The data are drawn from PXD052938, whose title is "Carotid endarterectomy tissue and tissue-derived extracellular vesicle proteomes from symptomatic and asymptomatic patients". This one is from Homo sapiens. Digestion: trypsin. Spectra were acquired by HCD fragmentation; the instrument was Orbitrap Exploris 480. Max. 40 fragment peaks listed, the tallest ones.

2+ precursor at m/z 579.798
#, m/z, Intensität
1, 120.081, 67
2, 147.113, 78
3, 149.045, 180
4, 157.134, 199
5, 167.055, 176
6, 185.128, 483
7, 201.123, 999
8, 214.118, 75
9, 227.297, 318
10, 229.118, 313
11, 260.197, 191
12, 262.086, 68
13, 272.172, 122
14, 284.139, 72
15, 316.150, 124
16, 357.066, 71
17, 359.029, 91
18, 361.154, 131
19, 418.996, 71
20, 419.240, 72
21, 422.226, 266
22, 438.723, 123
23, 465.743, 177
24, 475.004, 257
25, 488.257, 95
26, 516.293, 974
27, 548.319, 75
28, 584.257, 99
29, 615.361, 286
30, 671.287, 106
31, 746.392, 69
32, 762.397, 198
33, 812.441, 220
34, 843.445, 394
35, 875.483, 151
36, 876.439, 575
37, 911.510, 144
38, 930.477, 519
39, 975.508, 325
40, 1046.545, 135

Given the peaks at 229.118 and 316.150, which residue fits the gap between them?
The interval measures 87.032 and matches serine (S), residue mass 87.032.

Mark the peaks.
y1 +K (147.113); y2 +L (260.197); y6 (746.392); y7 +P (843.445); y7++ (422.226); y8 +S (930.477); y8++ (465.743); b2 +DI (229.118); b3 +S (316.150); b6 +PEE (671.287); a2 (201.123); PEEID internal (584.257)

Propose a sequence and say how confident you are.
{"DISPEEIDLK": "firm, 99%"}

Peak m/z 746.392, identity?
The m/z 746.392 peak is y6, meaning the last 6 residues (EEIDLK), charge 1+.

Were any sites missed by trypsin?
There are none.